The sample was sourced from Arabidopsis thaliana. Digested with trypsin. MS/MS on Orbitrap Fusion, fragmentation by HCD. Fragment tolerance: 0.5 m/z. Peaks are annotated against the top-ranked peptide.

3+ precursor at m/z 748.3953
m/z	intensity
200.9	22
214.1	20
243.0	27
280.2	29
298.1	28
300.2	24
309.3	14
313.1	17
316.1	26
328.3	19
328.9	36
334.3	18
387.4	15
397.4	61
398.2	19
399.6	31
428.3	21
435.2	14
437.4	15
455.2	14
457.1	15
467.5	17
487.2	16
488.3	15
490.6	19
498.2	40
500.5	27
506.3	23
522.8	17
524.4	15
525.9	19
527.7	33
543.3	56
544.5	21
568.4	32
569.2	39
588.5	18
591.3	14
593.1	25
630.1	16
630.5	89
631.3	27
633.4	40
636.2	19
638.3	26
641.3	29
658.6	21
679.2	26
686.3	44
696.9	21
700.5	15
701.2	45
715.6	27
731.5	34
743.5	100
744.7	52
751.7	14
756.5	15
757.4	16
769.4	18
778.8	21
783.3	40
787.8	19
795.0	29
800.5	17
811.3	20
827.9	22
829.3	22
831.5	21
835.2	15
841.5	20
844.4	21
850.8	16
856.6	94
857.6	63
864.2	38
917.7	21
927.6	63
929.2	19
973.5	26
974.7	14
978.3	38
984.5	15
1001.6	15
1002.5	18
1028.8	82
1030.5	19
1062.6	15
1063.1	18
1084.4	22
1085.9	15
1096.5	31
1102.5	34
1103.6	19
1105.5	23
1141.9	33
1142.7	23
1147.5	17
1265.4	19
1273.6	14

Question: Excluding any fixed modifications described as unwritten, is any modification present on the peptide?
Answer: No reportable modification.

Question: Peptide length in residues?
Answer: Length: 22 residues.

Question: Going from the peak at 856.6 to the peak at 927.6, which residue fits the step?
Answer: The spacing comes out at 71.0. That corresponds to alanine (A), residue mass 71.0.

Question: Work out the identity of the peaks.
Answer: {"543.3": "y5", "630.5": "y6", "743.5": "y7", "856.6": "y8", "927.6": "y9", "1028.8": "y10", "1141.9": "y11", "636.2": "y12++", "700.5": "y13++", "757.4": "y14++", "731.5": "b8", "844.4": "b9", "973.5": "b10", "1102.5": "b11", "316.1": "b3 or y6++", "387.4": "y4 or b4", "929.2": "y18++ or b18++", "544.5": "y5 13C", "631.3": "y6 13C", "744.7": "y7 13C", "857.6": "y8 13C", "974.7": "b10 13C", "1103.6": "b11 13C", "1142.7": "y11 13C"}

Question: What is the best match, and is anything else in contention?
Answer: ESVAESGALEEITALLSRPSLA (99%)